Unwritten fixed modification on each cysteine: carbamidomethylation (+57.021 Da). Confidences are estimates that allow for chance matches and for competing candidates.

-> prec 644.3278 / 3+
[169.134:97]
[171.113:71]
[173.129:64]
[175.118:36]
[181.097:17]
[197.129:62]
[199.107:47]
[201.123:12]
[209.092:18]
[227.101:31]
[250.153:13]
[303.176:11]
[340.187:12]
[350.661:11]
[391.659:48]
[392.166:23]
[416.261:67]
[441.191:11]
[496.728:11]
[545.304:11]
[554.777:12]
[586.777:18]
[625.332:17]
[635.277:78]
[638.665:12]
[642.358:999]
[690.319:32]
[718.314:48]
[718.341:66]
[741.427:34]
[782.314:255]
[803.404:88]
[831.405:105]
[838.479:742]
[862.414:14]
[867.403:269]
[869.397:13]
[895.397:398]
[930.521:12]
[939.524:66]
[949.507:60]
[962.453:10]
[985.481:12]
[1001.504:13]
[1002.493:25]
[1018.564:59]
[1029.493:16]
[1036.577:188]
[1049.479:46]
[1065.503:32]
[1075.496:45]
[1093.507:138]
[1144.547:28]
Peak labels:
175.118: y1 +R
303.176: y2 +Q
416.261: y3 +I
545.304: y4 +E
642.358: y5 +P
741.427: y6 +V
838.479: y7 +P
939.524: y8 +T
1036.577: y9 +P
635.277: b5
782.314: b6 +M[+15.9949]
391.659: b6^2
895.397: b7 +L
496.728: b8^2 +P
1093.507: b9 +T
625.332: y5-NH3
1018.564: y9-H2O
718.314: b6-CH4SO
1029.493: b9-CH4SO
1075.496: b9-H2O
586.777: b10-H2O^2
867.403: a7
1065.503: a9
169.134: int(PV-CO)
171.113: int(PT-CO)
181.097: int(PT-H2O)
197.129: int(PV)
199.107: int(PT)
209.092: int(PE-H2O)
227.101: int(PE)
340.187: int(PEI)
Sequences that fit: {"AYRDEM[+15.9949]LPTPVPEIQR": 0.99}
Monoisotopic mass: 1929.9618 Da | Precursor error: -0.1 ppm | Intensity explained: 85% | Bonds covered: 11 of 15 | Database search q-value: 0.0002 | Measured neutral mass: 1929.962 Da

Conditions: The study's record names Spodoptera frugiperda and Trichoplusia ni. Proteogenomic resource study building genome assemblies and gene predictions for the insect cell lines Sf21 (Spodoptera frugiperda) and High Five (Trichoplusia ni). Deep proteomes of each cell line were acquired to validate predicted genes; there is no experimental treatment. Sample conditions: strain: High Five; material: cells; extract: tryptic peptides, high pH reversed-phase prefractionated; method: MaxQuant Andromeda peak list, HCD FTMS. Proteins were cut into peptides with trypsin. Charge deconvolution was applied to those fragments whose charge was readable.